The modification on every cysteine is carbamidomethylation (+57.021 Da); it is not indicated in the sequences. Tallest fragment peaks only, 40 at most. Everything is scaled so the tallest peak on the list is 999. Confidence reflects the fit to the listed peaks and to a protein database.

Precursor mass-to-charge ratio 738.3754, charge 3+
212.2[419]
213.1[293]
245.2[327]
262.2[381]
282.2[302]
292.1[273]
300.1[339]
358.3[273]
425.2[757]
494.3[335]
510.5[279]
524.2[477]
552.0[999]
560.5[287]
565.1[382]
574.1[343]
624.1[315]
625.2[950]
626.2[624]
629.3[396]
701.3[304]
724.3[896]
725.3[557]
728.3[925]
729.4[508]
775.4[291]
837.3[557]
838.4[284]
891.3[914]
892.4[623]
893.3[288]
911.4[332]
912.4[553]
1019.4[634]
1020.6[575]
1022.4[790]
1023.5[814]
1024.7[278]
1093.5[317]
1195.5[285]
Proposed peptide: DELRDVYQTAGQLVTVYDK [very strong]
Theoretical neutral mass: 2212.1012 Da | Intensity explained: 54% | Organism: Bacillus subtilis | Order not fixed by the main ion series: D1-E2, R4-D5, G11-Q12, D18-K19
Annotation: b2 245.2 | y2 262.2 | b3 358.3 | y3 425.2 | b8 2+ 510.5 | y4 524.2 | b9 2+ 560.5 | y5 625.2 | b5 629.3 | y6 724.3 | b6 728.3 | b6 13C 729.4 | y7 837.3 | y7 13C 838.4 | b7 891.3 | b7 13C 892.4 | b8 1019.4 | y9 1022.4 | y10 1093.5

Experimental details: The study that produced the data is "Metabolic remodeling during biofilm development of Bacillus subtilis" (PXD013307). Species: Bacillus subtilis subsp. subtilis NCIB 3610 = ATCC 6051 = DSM 10. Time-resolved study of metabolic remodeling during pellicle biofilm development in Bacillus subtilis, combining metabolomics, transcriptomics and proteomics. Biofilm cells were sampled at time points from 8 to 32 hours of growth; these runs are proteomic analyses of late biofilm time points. Experimental condition: strain: NCIB 3610; material: pellicle biofilm cells; time: 32 h. The protein sample was treated with trypsin for digestion. Fragmented using HCD. MS2 resolution: low (0.5 m/z tolerance).